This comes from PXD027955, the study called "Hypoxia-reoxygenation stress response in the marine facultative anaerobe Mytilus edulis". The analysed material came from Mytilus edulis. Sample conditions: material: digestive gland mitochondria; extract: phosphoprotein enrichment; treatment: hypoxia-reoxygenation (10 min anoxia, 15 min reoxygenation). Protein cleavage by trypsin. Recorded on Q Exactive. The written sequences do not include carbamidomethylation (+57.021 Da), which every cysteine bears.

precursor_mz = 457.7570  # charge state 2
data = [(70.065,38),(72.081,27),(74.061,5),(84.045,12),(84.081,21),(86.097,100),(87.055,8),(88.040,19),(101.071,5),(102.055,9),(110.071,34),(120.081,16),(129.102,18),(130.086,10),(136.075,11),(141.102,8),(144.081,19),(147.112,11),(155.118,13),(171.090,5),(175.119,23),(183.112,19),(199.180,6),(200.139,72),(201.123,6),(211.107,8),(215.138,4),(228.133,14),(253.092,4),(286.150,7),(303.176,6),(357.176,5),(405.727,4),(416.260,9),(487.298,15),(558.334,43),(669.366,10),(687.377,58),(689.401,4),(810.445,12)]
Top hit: NLEAALQR (99%)
Mods: none; Molecular formula: C38H67N13O13; Calculated monoisotopic mass: 913.4981 Da; Bond coverage: 6 of 7; Protein: Disco-interacting protein 2 homolog B,Disco-interacting protein 2 homolog C,Disco-interacting protein 2 homolog A,Disco-interacting protein 2,Disco-interacting protein 2 homolog B-A (MEDL_26089, A0A8S3RZ38); Residues: 391-398; Species: Mytilus edulis
What each peak is:
84.05: imm E-18
86.10: imm L/I
87.06: a1
101.07: imm Q
102.06: imm E
175.12: y1
200.14: a2
211.11: b2-17
228.13: b2
286.15: y2-17
303.18: y2
357.18: b3
416.26: y3
487.30: y4
558.33: y5
669.37: y6-18
687.38: y6